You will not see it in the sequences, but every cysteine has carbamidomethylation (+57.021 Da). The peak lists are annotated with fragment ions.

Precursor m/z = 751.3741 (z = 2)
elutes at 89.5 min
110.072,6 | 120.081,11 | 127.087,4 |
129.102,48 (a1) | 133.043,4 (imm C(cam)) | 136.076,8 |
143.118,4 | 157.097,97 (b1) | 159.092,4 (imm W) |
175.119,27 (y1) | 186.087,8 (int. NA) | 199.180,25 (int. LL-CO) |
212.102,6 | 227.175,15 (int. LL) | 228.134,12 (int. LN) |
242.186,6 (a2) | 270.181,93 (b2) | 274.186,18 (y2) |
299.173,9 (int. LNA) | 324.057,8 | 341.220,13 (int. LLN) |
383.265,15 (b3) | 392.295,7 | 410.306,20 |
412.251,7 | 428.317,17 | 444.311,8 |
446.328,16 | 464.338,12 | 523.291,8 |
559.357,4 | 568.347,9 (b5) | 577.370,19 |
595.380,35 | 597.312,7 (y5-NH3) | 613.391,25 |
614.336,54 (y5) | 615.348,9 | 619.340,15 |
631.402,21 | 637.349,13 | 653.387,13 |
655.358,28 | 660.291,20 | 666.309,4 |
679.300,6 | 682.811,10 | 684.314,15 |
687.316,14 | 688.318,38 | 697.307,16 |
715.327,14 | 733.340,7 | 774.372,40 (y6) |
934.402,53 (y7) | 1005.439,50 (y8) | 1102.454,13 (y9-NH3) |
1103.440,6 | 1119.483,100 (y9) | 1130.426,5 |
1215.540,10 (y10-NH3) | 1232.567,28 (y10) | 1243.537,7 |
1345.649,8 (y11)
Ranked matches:
#1 (carb)-ILLNACCPGWVR | 0.99
PTMs: carbamylation on the N-terminus
Error: +0.4 ppm
Share of listed intensity explained: 61%
Cleavages seen: 9 of 11
Source protein: Carbonyl reductase [NADPH] 1 (CBR1, P16152)
Protein positions: 221-232
Precursor neutral mass: 1500.734 Da

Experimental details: The sample is from Homo sapiens. Recorded for this sample: material: liver tissue; method: LC-MS/MS, Q Exactive HF. The enzyme used for digestion was trypsin. Fragmentation mode: HCD.